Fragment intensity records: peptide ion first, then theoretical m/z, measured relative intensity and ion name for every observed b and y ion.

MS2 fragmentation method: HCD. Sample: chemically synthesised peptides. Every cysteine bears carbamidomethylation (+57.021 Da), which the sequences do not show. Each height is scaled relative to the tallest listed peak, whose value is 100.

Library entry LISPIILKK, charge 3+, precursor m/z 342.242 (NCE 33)
798.5447 | 7.9 "y7"
711.5127 | 21.4 "y6"
614.4600 | 49.8 "y5"
524.3442 | 5.0 "b5"
501.3759 | 95.7 "y4"
411.2602 | 25.7 "b4"
399.7760 | 12.2 "y7^2"
388.2918 | 78.4 "y3"
356.2600 | 77.8 "y6^2"
314.2074 | 18.9 "b3"
307.7336 | 2.6 "y5^2"
275.2078 | 100.0 "y2"
251.1916 | 1.4 "y4^2"
227.1754 | 65.6 "b2"
194.6496 | 1.1 "y3^2"
147.1128 | 50.9 "y1"

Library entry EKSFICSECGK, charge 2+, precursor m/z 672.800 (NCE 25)
1198.4867 | 2.2 "b10"
1141.4652 | 3.5 "b9"
1087.4547 | 100.0 "y9"
1000.4227 | 26.1 "y8"
981.4346 | 3.9 "b8"
853.3542 | 39.2 "y7"
852.3920 | 1.2 "b7"
765.3600 | 3.3 "b6"
740.2702 | 72.6 "y6"
608.2784 | 27.3 "y10^2"
605.3293 | 10.6 "b5"
580.2396 | 22.6 "y5"
544.2310 | 0.5 "y9^2"
493.2075 | 5.8 "y4"
492.2453 | 8.1 "b4"
427.1808 | 0.9 "y7^2"
364.1649 | 16.3 "y3"
345.1768 | 15.3 "b3"
258.1448 | 16.7 "b2"
204.1343 | 8.9 "y2"
147.1128 | 3.2 "y1"

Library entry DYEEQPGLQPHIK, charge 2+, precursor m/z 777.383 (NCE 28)
1294.5698 | 0.6 "b11"
1275.6692 | 1.9 "y11"
1146.6266 | 6.6 "y10"
1060.4581 | 2.7 "b9"
1017.5840 | 4.9 "y9"
932.3996 | 2.6 "b8"
889.5254 | 100.0 "y8"
819.3156 | 0.6 "b7"
792.4727 | 6.2 "y7"
762.2941 | 1.1 "b6"
735.4512 | 1.6 "y6"
719.8699 | 2.0 "y12^2"
665.2413 | 7.9 "b5"
638.3383 | 2.5 "y11^2"
622.3671 | 5.1 "y5"
573.8170 | 0.6 "y10^2"
537.1827 | 19.0 "b4"
509.2956 | 1.2 "y9^2"
494.3085 | 32.3 "y4"
445.2664 | 6.6 "y8^2"
408.1401 | 23.5 "b3"
397.2558 | 3.1 "y3"
368.2292 | 0.6 "y6^2"
279.0975 | 21.7 "b2"
260.1969 | 2.8 "y2"
147.1128 | 4.1 "y1"